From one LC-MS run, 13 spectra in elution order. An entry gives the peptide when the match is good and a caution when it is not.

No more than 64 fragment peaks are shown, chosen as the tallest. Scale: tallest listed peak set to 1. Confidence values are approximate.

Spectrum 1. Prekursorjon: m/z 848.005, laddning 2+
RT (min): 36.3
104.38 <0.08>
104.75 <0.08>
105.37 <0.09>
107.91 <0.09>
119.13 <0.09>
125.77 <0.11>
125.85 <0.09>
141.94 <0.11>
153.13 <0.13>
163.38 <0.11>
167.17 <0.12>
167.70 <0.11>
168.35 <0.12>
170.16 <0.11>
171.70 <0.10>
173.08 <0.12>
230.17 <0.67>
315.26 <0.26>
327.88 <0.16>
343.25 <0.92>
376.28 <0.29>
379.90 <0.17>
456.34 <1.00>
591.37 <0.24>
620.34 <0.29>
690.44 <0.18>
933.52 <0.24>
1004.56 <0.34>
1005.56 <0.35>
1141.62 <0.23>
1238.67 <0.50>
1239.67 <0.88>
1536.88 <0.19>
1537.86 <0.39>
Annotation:
mz,ion
376.28,y1 +K(tmt)
591.37,y3 +SQ
933.52,y6 +NEV
1141.62,y8 +HA
1238.67,y9 +P
343.25,b1 +(tmt)-L
456.34,b2 +L
690.44,b4 +PH
315.26,a1
230.17,intact tag
1239.67,y9 13C
Candidate peptides:
* (tmt)-LLPHANEVSQK(tmt) picked at isotope +1 | 99%
Explained intensity: 60% | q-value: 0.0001 | Species: Felis catus | Measured neutral mass: 1693.995 Da (M+1 peak)

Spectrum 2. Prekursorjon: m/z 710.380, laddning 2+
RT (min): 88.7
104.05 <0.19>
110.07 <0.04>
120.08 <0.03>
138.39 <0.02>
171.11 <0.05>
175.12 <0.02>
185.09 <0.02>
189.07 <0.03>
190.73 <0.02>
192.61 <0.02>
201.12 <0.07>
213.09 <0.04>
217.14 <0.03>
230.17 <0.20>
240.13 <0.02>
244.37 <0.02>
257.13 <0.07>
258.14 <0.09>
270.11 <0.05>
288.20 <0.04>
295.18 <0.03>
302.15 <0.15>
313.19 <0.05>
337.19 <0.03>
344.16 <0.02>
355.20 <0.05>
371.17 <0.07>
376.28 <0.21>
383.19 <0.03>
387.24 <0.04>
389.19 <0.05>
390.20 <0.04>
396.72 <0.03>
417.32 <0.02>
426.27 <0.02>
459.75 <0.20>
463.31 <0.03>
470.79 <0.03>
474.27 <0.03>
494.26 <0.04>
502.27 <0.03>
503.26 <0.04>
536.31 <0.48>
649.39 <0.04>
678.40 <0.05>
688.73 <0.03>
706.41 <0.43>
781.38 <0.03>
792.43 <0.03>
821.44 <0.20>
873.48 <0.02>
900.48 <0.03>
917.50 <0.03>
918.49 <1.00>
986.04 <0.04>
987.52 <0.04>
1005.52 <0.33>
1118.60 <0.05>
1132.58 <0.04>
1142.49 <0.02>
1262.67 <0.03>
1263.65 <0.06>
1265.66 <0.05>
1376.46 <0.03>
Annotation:
mz,ion
376.28,y1 +K(tmt)
536.31,y2 +C(cam)
649.39,y3 +I
706.41,y4 +G
821.44,y5 +D
918.49,y6 +P
459.75,y6 2+
1005.52,y7 +S
503.26,y7 2+
1118.60,y8 +L
171.11,b2 +LG
302.15,b3 +M
502.27,b5 +LS
900.48,y6-H2O
987.52,y7-H2O
494.26,y7-H2O 2+
474.27,a5
185.09,int. SP
189.07,int. GM
201.12,int. LS
213.09,int. PD
270.11,int. PDG
383.19,int. PDGI
389.19,int. GMLS
104.05,imm(M)
230.17,intact tag
Candidate peptides:
* LGMLSPDGIC(cam)K(tmt) | 99%
Explained intensity: 75% | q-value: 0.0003 | Species: Felis catus | Measured neutral mass: 1418.745 Da

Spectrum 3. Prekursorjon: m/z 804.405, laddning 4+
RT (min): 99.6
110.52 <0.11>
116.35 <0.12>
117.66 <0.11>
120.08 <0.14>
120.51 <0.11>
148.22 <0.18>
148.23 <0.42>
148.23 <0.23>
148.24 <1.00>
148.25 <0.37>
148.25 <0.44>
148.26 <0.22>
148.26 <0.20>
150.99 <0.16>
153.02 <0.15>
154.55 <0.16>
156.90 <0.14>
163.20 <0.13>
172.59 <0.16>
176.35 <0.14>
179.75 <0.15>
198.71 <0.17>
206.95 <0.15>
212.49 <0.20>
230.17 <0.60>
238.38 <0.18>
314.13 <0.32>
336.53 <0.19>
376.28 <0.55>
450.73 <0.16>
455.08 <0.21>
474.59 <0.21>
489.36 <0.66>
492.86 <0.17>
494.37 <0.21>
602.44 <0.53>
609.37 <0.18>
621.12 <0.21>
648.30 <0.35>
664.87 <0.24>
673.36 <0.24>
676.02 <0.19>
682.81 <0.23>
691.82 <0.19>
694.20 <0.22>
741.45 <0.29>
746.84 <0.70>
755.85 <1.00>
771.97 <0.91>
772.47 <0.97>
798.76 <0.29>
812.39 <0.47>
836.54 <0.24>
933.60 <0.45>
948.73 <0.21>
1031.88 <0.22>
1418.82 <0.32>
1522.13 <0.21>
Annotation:
mz,ion
376.28,y1 +K(tmt)
489.36,y2 +L
602.44,y3 +I
836.54,y5 +SF
933.60,y6 +P
648.30,b10 2+
691.82,b11 2+ +S
755.85,b12 2+ +Q
812.39,b13 2+ +I
682.81,b11-H2O 2+
746.84,b12-H2O 2+
314.13,int. PTD
120.08,imm(F)
230.17,intact tag
Candidate peptides:
* (tmt)-GNNSAHNEQNSQIPSPTDC(cam)PSFILK(tmt) picked at isotope +1 | 90%
Explained intensity: 36% | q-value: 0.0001 | Species: Felis catus | Measured neutral mass: 3213.591 Da (M+1 peak)

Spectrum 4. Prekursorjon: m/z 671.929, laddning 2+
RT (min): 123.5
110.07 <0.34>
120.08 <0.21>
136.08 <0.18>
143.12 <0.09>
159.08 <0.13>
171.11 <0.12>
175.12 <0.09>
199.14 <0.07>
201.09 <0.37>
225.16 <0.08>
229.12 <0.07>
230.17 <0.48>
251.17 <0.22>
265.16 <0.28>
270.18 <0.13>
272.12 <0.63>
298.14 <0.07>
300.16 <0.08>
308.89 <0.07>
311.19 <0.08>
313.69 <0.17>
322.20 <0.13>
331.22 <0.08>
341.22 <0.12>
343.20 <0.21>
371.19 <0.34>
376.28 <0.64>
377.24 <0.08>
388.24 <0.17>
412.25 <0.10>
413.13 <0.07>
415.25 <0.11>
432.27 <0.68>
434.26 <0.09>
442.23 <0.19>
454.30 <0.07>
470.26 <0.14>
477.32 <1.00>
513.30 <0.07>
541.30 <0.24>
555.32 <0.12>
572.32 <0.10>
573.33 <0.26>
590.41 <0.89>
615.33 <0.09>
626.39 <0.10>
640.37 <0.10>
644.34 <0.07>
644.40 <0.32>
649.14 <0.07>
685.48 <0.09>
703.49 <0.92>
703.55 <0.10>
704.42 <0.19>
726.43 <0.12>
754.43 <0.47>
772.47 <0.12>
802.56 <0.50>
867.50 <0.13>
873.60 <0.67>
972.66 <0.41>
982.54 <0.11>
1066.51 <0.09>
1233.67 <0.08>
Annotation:
mz,ion
376.28,y1 +K(tmt)
477.32,y2 +T
590.41,y3 +L
703.49,y4 +L
802.56,y5 +V
873.60,y6 +A
972.66,y7 +V
201.09,b2 +AE
272.12,b3 +A
371.19,b4 +V
470.26,b5 +V
541.30,b6 +A
640.37,b7 +V
685.48,y4-H2O
343.20,a4
513.30,a6
143.12,int. AV-CO
171.11,int. AV
199.14,int. VV
270.18,int. AVV
300.16,int. EAV
341.22,int. AVVA
230.17,intact tag
Candidate peptides:
* AEAVVAVLLTK(tmt) | 99%
Explained intensity: 57% | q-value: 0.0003 | Species: Felis catus | Measured neutral mass: 1341.843 Da

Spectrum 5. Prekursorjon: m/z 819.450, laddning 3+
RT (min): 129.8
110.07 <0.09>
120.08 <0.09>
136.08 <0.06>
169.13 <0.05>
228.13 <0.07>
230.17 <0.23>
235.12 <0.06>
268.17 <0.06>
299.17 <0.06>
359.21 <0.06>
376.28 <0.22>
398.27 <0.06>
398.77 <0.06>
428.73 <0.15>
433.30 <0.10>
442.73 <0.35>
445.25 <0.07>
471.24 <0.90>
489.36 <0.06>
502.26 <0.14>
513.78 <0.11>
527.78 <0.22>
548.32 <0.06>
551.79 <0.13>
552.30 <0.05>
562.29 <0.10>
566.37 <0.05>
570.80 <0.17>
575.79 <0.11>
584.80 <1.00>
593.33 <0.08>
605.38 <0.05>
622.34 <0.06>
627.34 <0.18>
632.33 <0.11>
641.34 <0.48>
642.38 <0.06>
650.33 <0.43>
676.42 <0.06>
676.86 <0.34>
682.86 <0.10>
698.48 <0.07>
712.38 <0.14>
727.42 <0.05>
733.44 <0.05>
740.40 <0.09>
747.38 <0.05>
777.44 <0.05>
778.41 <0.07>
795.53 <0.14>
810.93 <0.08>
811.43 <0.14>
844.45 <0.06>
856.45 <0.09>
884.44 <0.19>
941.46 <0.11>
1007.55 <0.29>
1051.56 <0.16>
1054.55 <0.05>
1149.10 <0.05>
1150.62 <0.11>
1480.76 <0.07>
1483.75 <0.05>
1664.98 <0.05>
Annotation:
mz,ion
376.28,y1 +K(tmt)
433.30,y2 +G
593.33,y3 +C(cam)
740.40,y4 +F
811.43,y5 +A
1007.55,y7 +PV
605.38,b3 +(tmt)-LVY
676.42,b4 +A
733.44,b5 +G
1051.56,b9
1150.62,b10 +V
120.08,imm(F)
136.08,imm(Y)
230.17,intact tag
Candidate peptides:
* (tmt)-LVYAGSSSGVVQAPVAFC(cam)GK(tmt) picked at isotope +1 | 90%
* (tmt)-LVYAGSSSGVVQ(deam)APVAFC(cam)GK(tmt) | 10%
The 1 Da shift has two readings: isotope or deamidation.
Explained intensity: 19% | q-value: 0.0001 | Species: Felis catus | Measured neutral mass: 2455.328 Da (M+1 peak)

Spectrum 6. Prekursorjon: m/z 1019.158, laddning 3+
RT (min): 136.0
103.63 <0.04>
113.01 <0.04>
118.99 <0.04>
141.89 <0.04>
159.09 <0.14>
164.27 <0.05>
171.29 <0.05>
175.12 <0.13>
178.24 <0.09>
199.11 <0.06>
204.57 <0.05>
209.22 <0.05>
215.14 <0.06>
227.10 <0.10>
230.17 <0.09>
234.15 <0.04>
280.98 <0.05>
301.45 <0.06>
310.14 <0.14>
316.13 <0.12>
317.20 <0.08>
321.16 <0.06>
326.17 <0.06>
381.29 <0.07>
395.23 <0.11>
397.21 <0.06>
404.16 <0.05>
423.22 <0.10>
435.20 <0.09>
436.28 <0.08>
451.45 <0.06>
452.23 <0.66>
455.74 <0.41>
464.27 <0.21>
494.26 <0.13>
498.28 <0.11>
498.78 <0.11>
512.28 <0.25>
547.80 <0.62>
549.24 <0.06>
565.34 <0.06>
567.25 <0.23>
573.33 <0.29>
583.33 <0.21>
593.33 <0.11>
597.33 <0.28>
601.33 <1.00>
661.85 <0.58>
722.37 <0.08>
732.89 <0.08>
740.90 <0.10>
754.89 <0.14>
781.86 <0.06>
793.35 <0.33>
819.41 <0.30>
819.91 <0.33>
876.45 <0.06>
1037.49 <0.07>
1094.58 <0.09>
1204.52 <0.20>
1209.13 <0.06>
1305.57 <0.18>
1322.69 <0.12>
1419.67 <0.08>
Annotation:
mz,ion
175.12,y1 +R
452.23,y3 +NY
567.25,y4 +N(deam)
793.35,y6 +PE
1204.52,y10
1305.57,y11 +T
317.20,b1 +(tmt)-S
464.27,b2 +F
601.33,b3 +H
455.74,b6 2+ +PPD
512.28,b7 2+ +I
1094.58,b8 +A
547.80,b8 2+
597.33,b9 2+ +V
1322.69,b10 +E
661.85,b10 2+
754.89,b11 2+ +W
819.41,b12 2+ +E
321.16,y2-NH3
435.20,y3-NH3
549.24,y4-H2O
436.28,a2
573.33,a3
199.11,int. PE-CO
215.14,int. IT
227.10,int. PE
310.14,int. PPD
316.13,int. EW
326.17,int. PDI
397.21,int. PDIA
423.22,int. PPDI
494.26,int. PPDIA
593.33,int. PPDIAV
159.09,imm(W)
230.17,intact tag
819.91,b12 2+ 13C
Candidate peptides:
* (tmt)-SFHPPDIAVEWEITGQPEPEN(deam)NYR | 99%
Explained intensity: 80% | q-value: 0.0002 | Measured neutral mass: 3054.452 Da

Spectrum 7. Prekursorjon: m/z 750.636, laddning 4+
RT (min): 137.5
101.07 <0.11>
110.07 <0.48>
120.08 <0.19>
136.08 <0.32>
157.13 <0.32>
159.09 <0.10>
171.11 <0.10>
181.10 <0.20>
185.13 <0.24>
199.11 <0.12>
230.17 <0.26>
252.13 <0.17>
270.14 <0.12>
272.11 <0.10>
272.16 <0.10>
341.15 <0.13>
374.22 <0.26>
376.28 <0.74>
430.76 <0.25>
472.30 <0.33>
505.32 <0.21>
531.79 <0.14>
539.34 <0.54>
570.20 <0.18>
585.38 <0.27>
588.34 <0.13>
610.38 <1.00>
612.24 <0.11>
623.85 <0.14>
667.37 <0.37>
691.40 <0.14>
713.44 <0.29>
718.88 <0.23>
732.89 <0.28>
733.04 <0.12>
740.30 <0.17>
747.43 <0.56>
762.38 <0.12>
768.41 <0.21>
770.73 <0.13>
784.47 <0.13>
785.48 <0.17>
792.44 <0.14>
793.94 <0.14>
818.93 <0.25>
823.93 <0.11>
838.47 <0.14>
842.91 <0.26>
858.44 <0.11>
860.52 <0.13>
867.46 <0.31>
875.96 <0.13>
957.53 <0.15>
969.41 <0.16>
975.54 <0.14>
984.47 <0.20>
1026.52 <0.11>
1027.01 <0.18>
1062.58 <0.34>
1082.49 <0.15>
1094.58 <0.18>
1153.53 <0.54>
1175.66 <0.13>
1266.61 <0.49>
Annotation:
mz,ion
957.53,y8
1094.58,y9 +H
793.94,y13 2+
762.38,y19 3+
472.30,b2 +(tmt)-EL
585.38,b3 +L
713.44,b4 +Q
784.47,b5 +A
101.07,imm(Q)
110.07,imm(H)
120.08,imm(F)
136.08,imm(Y)
230.17,intact tag
785.48,b5 13C
Candidate peptides:
* (tmt)-ELLQAYGEDYIEHLHGQFLHSLR picked at isotope +2 | 35%
Measured neutral mass: 2998.515 Da (M+2 peak)

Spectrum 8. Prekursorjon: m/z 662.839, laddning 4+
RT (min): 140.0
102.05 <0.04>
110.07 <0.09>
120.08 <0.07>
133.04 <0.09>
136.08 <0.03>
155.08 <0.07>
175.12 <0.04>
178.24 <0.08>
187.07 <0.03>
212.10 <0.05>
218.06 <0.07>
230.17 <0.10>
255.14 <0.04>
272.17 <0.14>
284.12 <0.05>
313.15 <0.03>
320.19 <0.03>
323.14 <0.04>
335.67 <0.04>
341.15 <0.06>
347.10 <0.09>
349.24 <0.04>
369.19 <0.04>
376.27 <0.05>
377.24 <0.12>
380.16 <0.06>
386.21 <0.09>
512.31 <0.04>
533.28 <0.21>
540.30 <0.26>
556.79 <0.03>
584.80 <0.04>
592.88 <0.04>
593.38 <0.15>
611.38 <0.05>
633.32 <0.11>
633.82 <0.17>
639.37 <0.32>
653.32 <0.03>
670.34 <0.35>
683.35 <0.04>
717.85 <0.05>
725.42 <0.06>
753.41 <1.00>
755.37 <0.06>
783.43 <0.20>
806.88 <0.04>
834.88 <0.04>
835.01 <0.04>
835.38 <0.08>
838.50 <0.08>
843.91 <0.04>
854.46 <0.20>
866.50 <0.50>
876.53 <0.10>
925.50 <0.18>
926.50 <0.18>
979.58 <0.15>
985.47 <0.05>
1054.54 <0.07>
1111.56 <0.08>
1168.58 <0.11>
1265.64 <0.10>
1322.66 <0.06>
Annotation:
mz,ion
175.12,y1 +R
272.17,y2 +P
386.21,y3 +N
533.28,y4 +F
670.34,y5 +H
335.67,y5 2+
783.43,y6 +L
854.46,y7 +A
925.50,y8 +A
1054.54,y9 +E
1111.56,y10 +G
1168.58,y11 +G
584.80,y11 2+
1265.64,y12 +P
633.32,y12 2+
1322.66,y13 +G
834.88,y16 2+ +C(cam)GE
377.24,b1 +(tmt)-F
540.30,b2 +Y
639.37,b3 +V
753.41,b4 +N
866.50,b5 +L
979.58,b6 +L
255.14,y2-NH3
369.19,y3-NH3
653.32,y5-NH3
349.24,a1
512.31,a2
611.38,a3
725.42,a4
838.50,a5
155.08,int. GP
187.07,int. GE
212.10,int. NP
218.06,int. C(cam)G
284.12,int. EGP
341.15,int. GEGP
347.10,int. C(cam)GE
102.05,imm(E)
110.07,imm(H)
120.08,imm(F)
133.04,imm(C(cam))
136.08,imm(Y)
230.17,intact tag
633.82,y12 2+ 13C
835.38,y16 2+ 13C
926.50,y8 13C
Candidate peptides:
* (tmt)-FYVNLLC(cam)GEGPGGEAALHFNPR picked at isotope +1 | 99%
Explained intensity: 87% | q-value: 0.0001 | Species: Felis catus | Measured neutral mass: 2647.327 Da (M+1 peak)

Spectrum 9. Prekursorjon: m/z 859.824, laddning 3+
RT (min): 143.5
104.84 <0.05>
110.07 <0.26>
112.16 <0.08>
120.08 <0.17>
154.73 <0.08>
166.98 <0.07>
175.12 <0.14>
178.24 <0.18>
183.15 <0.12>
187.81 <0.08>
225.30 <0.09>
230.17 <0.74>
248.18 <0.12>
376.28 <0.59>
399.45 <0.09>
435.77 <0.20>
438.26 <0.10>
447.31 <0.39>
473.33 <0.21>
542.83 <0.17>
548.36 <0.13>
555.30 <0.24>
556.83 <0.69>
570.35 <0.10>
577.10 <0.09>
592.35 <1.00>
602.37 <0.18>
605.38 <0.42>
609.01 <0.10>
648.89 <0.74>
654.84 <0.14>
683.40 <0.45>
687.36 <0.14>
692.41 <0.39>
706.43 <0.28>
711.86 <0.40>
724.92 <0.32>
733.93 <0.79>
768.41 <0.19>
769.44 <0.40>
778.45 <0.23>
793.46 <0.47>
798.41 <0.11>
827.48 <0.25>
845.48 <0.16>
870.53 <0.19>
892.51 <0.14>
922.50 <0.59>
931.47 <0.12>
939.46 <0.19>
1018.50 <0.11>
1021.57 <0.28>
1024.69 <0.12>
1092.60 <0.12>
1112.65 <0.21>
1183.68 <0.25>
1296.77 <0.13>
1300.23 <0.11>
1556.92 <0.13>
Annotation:
mz,ion
376.28,y1 +K(tmt)
447.31,y2 +A
548.36,y3 +T
605.38,y4 +G
706.43,y5 +T
793.46,y6 +S
922.50,y7 +E
1021.57,y8 +V
1092.60,y9 +A
870.53,b5
435.77,b5 2+
1112.65,b7 +LE
556.83,b7 2+
1183.68,b8 +A
592.35,b8 2+
1296.77,b9 +L
648.89,b9 2+
692.41,b10 2+ +S
778.45,b12 2+ +TA
683.40,b10-H2O 2+
733.93,b11-H2O 2+
769.44,b12-H2O 2+
230.17,intact tag
Candidate peptides:
* (tmt)-RELLELEALSTAVESTGTAK(tmt) picked at isotope +1 | 99%
Explained intensity: 64% | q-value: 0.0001 | Measured neutral mass: 2576.450 Da (M+1 peak)

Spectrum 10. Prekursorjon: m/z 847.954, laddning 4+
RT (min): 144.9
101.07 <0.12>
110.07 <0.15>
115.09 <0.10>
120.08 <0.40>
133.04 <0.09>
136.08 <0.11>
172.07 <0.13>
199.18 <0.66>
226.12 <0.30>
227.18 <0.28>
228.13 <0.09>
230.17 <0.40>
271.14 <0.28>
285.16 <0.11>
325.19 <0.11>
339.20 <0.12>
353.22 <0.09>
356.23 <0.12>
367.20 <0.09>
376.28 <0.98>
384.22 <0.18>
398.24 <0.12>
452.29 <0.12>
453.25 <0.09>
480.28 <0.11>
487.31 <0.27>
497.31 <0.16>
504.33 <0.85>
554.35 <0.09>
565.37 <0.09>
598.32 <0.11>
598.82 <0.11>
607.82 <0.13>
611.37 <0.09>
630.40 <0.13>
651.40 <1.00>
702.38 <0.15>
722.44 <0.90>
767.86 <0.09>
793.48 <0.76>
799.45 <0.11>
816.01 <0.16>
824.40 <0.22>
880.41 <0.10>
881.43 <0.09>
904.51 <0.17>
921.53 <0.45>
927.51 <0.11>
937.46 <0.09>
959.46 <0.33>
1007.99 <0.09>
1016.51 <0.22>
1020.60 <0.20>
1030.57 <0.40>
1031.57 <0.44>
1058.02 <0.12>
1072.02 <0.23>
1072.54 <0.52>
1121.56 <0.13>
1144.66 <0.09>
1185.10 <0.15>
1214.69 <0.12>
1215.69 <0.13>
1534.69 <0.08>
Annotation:
mz,ion
376.28,y1 +K(tmt)
504.33,y2 +Q
651.40,y3 +F
722.44,y4 +A
793.48,y5 +A
921.53,y6 +Q
1020.60,y7 +V
227.18,b2 +LL
398.24,b4 +GN
497.31,b5 +V
1072.54,b19 2+
1185.10,b21 2+ +PQ
487.31,y2-NH3
904.51,y6-NH3
480.28,b5-NH3
199.18,a2
172.07,int. GN
226.12,int. PQ
228.13,int. QV
271.14,int. GNV
285.16,int. LGN
325.19,int. PQV
384.22,int. LGNV
453.25,int. PQVQ
101.07,imm(Q)
110.07,imm(H)
120.08,imm(F)
133.04,imm(C(cam))
230.17,intact tag
Candidate peptides:
* LLGNVLVC(cam)VLAHHFGHDFNPQVQAAFQK(tmt) | 90%
Explained intensity: 67% | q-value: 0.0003 | Measured neutral mass: 3387.787 Da

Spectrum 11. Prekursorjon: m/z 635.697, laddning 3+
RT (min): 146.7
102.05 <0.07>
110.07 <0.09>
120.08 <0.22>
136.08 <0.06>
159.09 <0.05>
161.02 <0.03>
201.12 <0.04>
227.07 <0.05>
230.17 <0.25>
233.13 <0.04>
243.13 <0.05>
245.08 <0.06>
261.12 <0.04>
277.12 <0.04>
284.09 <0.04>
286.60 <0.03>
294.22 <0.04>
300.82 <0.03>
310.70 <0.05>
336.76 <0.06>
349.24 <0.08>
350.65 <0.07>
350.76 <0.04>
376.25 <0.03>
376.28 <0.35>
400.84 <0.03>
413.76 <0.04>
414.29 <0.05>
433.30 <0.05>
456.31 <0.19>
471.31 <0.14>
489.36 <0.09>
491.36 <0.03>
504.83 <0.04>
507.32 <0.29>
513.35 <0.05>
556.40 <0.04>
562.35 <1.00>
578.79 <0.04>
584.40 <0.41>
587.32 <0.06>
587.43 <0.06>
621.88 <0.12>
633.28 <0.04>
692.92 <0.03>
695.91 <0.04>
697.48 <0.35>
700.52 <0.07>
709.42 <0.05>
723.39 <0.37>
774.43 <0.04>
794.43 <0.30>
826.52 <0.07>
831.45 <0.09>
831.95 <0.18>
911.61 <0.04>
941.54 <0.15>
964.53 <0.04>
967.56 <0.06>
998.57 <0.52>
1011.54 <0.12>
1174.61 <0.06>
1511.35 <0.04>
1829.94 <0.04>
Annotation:
mz,ion
376.28,y1 +K(tmt)
507.32,y2 +M
723.39,y4 +SE
794.43,y5 +A
964.53,y7 +GL
414.29,b2 +(tmt)-AL
471.31,b3 +G
584.40,b4 +L
697.48,b5 +L
826.52,b6 +E
941.54,b7 +N(deam)
998.57,b8 +G
556.40,a4
227.07,int. EN(deam)-H2O
243.13,int. LE
245.08,int. EN(deam)
102.05,imm(E)
230.17,intact tag
Candidate peptides:
* (tmt)-ALGLLEN(deam)GLASEMK(tmt) | 90%
Explained intensity: 48% | Species: Felis catus | Measured neutral mass: 1904.069 Da

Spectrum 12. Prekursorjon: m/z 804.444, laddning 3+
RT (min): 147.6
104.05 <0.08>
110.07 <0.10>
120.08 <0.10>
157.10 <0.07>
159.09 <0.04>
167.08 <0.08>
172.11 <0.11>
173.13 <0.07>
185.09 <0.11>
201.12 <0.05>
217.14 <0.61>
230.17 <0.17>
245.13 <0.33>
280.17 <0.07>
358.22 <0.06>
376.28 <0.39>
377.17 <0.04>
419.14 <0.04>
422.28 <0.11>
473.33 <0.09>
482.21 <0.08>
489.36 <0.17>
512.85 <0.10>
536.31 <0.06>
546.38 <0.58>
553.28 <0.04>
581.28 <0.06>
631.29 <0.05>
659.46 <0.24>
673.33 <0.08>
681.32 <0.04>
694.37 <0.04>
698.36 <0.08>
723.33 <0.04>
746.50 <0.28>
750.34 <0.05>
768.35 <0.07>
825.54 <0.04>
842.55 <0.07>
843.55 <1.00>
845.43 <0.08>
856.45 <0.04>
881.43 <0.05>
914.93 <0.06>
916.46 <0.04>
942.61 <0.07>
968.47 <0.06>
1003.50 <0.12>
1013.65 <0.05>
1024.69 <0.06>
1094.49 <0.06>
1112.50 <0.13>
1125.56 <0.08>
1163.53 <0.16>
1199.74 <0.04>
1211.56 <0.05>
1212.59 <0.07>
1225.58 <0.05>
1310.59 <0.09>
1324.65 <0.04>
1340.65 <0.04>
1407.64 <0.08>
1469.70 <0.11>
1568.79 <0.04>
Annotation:
mz,ion
376.28,y1 +K(tmt)
489.36,y2 +L
546.38,y3 +G
659.46,y4 +L
746.50,y5 +S
843.55,y6 +P
422.28,y6 2+
942.61,y7 +V
1013.65,y8 +A
1199.74,y9 +W
245.13,b2 +ML
358.22,b3 +I
1125.56,b10
1212.59,b11 +S
1469.70,b13 +WA
825.54,y6-H2O
217.14,a2
157.10,int. PS-CO
167.08,int. PS-H2O
173.13,int. IS-CO
185.09,int. PS
201.12,int. IS
419.14,int. SSED
482.21,int. HSWA
104.05,imm(M)
110.07,imm(H)
159.09,imm(W)
230.17,intact tag
Candidate peptides:
* MLISSEDVLHSWAVPSLGLK(tmt) | 99%
Explained intensity: 68% | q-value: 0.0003 | Measured neutral mass: 2410.310 Da

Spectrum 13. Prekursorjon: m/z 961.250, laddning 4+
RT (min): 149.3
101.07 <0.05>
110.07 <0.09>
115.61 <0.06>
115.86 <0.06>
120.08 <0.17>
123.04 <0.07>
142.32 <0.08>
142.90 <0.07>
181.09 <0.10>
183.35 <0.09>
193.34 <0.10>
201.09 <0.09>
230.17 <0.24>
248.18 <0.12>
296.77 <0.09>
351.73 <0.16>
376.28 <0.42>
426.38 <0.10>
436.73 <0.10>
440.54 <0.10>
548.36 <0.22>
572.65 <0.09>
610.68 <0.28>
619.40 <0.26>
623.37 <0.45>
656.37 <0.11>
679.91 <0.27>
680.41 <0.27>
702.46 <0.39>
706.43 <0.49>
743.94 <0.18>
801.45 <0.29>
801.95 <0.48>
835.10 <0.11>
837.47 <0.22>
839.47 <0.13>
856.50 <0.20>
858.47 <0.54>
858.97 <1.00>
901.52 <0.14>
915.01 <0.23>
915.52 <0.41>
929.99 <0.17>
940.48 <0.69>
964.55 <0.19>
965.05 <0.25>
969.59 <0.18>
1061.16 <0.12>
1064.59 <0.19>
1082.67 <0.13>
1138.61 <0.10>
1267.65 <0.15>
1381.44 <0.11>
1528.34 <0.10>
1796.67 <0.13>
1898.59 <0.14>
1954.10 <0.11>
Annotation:
mz,ion
376.28,y1 +K(tmt)
548.36,y3 +TA
619.40,y4 +A
706.43,y5 +S
837.47,y6 +M
702.46,b2 +(tmt)-K(tmt)D
351.73,b2 2+
623.37,b7 2+
679.91,b8 2+ +L
743.94,b9 2+ +Q
801.45,b10 2+ +D
858.47,b11 2+ +N
915.01,b12 2+ +I
964.55,b13 2+ +V
1064.59,b15 2+ +AE
101.07,imm(Q)
120.08,imm(F)
230.17,intact tag
680.41,b8 2+ 13C
801.95,b10 2+ 13C
858.97,b11 2+ 13C
915.52,b12 2+ 13C
965.05,b13 2+ 13C
Candidate peptides:
* (tmt)-K(tmt)DPEGLFLQDNIVAEFSVDEN(deam)GQMSATAK(tmt) | 90%
Explained intensity: 62% | Species: Felis catus | Measured neutral mass: 3840.971 Da

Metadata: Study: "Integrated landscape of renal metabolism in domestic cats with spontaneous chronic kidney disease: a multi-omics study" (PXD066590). Species: Felis catus. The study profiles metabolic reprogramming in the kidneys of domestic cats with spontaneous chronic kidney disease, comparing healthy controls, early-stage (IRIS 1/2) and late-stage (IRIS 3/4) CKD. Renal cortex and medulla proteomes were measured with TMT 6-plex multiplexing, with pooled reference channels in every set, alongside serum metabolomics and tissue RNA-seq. Sample details: material: kidney medulla. Protease used: trypsin. MS used: Orbitrap Fusion Lumos.